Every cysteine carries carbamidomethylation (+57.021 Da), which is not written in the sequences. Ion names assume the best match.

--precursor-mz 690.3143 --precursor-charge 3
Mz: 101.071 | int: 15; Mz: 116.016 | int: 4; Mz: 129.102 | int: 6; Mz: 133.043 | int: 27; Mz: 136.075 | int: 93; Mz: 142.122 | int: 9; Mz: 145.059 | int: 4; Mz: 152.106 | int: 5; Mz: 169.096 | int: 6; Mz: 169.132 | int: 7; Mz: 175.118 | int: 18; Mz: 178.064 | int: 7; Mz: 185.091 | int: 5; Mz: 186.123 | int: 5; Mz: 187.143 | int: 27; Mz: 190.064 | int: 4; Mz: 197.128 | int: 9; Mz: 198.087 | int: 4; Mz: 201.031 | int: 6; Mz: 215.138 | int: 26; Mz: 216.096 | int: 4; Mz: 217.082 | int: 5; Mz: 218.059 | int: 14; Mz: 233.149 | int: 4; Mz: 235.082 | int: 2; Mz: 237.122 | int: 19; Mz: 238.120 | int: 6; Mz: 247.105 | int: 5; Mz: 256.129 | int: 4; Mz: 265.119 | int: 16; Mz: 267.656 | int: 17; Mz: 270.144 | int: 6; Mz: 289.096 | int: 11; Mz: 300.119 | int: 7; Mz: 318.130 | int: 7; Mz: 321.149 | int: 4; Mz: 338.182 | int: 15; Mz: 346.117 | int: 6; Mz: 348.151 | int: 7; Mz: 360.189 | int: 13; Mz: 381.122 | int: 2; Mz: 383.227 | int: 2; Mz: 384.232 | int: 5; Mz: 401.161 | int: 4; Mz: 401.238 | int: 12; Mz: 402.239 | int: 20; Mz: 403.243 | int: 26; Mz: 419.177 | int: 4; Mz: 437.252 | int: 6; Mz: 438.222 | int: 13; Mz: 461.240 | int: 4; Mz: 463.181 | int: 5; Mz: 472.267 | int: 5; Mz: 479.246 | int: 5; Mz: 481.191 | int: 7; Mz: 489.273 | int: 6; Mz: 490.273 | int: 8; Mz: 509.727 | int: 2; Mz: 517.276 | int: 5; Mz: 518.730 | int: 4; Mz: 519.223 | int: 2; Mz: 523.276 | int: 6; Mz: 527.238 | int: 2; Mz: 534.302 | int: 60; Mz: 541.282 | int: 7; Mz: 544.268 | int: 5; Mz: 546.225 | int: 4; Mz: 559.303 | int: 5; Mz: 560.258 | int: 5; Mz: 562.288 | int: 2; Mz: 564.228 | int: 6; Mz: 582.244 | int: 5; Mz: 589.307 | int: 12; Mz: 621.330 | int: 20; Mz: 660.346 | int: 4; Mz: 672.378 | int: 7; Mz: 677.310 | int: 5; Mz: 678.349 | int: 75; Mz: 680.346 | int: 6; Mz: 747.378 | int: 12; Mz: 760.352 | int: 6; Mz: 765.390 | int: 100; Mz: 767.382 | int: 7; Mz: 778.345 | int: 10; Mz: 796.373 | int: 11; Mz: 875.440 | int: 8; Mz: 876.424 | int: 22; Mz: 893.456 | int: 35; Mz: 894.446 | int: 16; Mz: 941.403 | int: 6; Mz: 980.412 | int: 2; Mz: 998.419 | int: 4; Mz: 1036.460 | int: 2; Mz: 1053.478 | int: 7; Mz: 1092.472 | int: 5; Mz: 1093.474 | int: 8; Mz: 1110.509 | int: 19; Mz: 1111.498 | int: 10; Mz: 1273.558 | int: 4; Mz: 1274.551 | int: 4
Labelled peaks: [(175.12, "y1+ +R"), (338.18, "y2+ +Y"), (437.25, "y3+ +V"), (534.30, "y4+ +P"), (267.66, "y4++"), (621.33, "y5+ +S"), (678.35, "y6+ +G"), (765.39, "y7+ +S"), (893.46, "y8+ +Q"), (1053.48, "y9+ +C"), (527.24, "y9++"), (1110.51, "y10+ +G"), (1273.56, "y11+ +Y"), (215.14, "b2+ +LT"), (479.25, "b4+ +YT"), (796.37, "b7+ +TDT"), (517.28, "y4-NH3+"), (660.35, "y6-H2O+"), (747.38, "y7-H2O+"), (875.44, "y8-H2O+"), (876.42, "y8-NH3+"), (438.22, "y8-H2O++"), (1036.46, "y9-NH3+"), (518.73, "y9-NH3++"), (1092.47, "y10-H2O+"), (1093.47, "y10-NH3+"), (197.13, "b2-H2O+"), (360.19, "b3-H2O+"), (461.24, "b4-H2O+"), (562.29, "b5-H2O+"), (677.31, "b6-H2O+"), (187.14, "a2+"), (145.06, "internal-SG"), (185.09, "internal-SP"), (190.06, "internal-GC-CO"), (198.09, "internal-QS-H2O"), (216.10, "internal-QS"), (217.08, "internal-TD"), (218.06, "internal-GC"), (237.12, "internal-TY-CO"), (247.11, "internal-TY-H2O"), (265.12, "internal-TY"), (289.10, "internal-CQ"), (300.12, "internal-TTD-H2O"), (318.13, "internal-TTD"), (346.12, "internal-GCQ"), (381.12, "internal-YGC"), (419.18, "internal-TTDT"), (481.19, "internal-YTTD"), (101.07, "imm Q"), (133.04, "imm C(cam)"), (136.08, "imm Y"), (1274.55, "y11+ 13C")]
Best hit: LTYTTDTYGCQSGSPVYR
Estimated probability: 0.99
Modifications: only the fixed ones
Calculated monoisotopic mass: 2067.9208 Da
Error: +0.1 ppm
Explained intensity: 73%
Backbone bonds with an ion: 13 of 17
Protein: Extracellular metalloprotease (mpr, P39790)
Location: 256-273
Organism: Bacillus subtilis
Precursor neutral mass: 2067.921 Da
Order taken from the database: L1-T2, Y3-T4, T5-T7

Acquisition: Sampled organism(s): Bacillus subtilis. The sample: strain: NCIB3610. Peptides were generated by digestion with trypsin. Instrument used: Q Exactive.